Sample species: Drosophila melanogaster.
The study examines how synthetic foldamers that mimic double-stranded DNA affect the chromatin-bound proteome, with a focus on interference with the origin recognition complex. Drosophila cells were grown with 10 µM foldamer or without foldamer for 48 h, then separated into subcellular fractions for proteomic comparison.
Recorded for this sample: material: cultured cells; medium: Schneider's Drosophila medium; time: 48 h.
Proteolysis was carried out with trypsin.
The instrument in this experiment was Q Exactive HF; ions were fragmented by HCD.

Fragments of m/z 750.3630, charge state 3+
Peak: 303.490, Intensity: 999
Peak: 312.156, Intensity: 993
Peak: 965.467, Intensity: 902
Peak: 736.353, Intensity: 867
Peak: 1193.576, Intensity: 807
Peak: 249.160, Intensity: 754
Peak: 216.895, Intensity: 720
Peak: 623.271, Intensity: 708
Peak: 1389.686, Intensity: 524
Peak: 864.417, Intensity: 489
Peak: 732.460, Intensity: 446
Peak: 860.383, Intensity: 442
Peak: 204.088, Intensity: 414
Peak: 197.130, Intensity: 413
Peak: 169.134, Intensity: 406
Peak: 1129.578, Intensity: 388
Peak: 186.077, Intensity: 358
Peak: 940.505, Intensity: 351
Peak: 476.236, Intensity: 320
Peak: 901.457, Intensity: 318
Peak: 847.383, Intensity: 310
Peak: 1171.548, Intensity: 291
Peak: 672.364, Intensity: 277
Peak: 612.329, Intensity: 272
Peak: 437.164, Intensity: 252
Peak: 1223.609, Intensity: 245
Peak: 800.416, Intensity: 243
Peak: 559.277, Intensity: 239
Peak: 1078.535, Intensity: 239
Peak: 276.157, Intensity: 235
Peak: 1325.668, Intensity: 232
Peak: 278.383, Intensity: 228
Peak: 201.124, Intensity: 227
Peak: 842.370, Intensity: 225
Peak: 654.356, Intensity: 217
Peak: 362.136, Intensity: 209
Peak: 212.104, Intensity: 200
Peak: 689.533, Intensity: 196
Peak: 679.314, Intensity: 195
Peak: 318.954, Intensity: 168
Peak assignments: {"y2 +EK": 276.157, "y4 +AE": 476.236, "y5 +M(ox)": 623.271, "y6 +L": 736.353, "y7 +Q": 864.417, "y8 +T": 965.467, "y9 +L": 1078.535, "y10 +D": 1193.576, "y12 +PV": 1389.686, "b7": 860.383, "b10 +PVD": 1171.548, "y5-CH4SO": 559.277, "y7-CH4SO": 800.416, "y7-NH3": 847.383, "y10-CH4SO": 1129.578, "b7-H2O": 842.370, "a2": 249.160, "int(PV-CO)": 169.134, "int(PV)": 197.130, "int(PVD)": 312.156}
Interpretation: LYDTYGFPVDLTQLM(ox)AEEK (99%)
Formula: C102H153N21O34S
Calculated mass: 2248.0610 Da
Explained intensity: 60%
Bonds covered: 9 of 18
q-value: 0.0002
Order taken from the database: L1-F7, P8-V9, A16-E17, E18-K19